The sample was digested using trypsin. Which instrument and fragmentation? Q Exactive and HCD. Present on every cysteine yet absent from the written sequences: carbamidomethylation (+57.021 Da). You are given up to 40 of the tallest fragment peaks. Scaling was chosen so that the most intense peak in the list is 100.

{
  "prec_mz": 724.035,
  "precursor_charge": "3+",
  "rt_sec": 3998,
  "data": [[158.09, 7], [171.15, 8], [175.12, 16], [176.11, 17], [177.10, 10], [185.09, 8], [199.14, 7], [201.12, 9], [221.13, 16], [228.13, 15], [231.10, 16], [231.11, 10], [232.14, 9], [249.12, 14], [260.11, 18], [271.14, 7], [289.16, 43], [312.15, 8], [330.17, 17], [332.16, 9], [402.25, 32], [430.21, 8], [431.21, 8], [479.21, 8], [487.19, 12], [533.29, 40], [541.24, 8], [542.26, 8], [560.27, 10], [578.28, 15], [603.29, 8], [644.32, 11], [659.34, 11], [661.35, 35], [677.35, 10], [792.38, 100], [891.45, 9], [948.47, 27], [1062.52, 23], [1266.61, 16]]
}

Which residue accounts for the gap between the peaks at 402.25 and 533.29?
The gap amounts to 131.04; the matching residue is methionine (M) at residue mass 131.04.

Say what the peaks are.
175.12 → y1+ +R
232.14 → y2+ +G
289.16 → y3+ +G
402.25 → y4+ +L
533.29 → y5+ +M
661.35 → y6+ +Q
792.38 → y7+ +M
891.45 → y8+ +V
948.47 → y9+ +G
1062.52 → y10+ +N
1266.61 → y12+ +GF
249.12 → b2+ +FT
479.21 → b4+ +TE
578.28 → b5+ +V
677.35 → b6+ +V
158.09 → y1-NH3+
644.32 → y6-NH3+
231.11 → b2-H2O+
332.16 → b3-H2O+
560.27 → b5-H2O+
659.34 → b6-H2O+
221.13 → a2+
171.15 → internal VV-CO
199.14 → internal VV
228.13 → internal VQ
231.10 → internal TE
260.11 → internal MQ
271.14 → internal NGV
312.15 → internal TEV-H2O
330.17 → internal TEV
430.21 → internal QMLG
431.21 → internal TTEV

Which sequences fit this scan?
FTTEVVVQGFNGVMQMLGGR (99%)

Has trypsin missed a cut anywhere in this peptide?
No missed sites.

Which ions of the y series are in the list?
y1, y2, y3, y4, y5, y6, y7, y8, y9, y10 and y12.

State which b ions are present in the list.
b2, b4, b5 and b6.